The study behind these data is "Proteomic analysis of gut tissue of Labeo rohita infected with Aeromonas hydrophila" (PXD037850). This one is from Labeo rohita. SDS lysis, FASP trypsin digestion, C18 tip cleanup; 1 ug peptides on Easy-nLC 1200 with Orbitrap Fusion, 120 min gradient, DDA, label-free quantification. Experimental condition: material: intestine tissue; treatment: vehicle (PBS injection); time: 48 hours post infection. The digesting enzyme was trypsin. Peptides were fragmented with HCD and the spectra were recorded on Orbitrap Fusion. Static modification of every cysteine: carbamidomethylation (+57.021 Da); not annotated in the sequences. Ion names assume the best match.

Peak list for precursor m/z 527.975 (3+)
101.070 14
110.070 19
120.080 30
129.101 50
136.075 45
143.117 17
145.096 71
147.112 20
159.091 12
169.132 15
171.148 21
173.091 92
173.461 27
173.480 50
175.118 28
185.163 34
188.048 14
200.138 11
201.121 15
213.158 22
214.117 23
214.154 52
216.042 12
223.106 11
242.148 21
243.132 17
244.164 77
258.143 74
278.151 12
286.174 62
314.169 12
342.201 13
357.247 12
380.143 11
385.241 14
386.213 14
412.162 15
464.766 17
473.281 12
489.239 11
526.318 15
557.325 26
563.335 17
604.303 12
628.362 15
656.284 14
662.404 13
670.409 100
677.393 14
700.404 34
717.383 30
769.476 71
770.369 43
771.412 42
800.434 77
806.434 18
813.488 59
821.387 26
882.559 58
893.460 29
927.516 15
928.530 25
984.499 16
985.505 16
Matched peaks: 101.070 (Imm-Q), 159.091 (Imm-W), 175.118 (y(1)), 214.117 (b(2)), 386.213 (y(3)-H2O), 464.766 (y(7)++), 628.362 (y(10)++), 800.434 (y(6)), 928.530 (y(7))
Assignment: VNLEVVKPWITQR (0.90)
Monoisotopic mass: 1580.9039 Da; Share of listed intensity explained: 12%; Bonds covered: 5 of 12; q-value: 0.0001; Protein's organism: Labeo rohita; Order not fixed by the main ion series: V1-N2, E4-V6, P8-Q12
Likely also present: TALVLEALPK (2+, m/z 527.83): 147.112 (y(1)), 173.091 (b(2)), 244.164 (y(2)), 286.174 (b(3)), 357.247 (y(3)), 385.241 (b(4)), 557.325 (y(5)), 670.409 (y(6)), 769.476 (y(7)), 882.559 (y(8))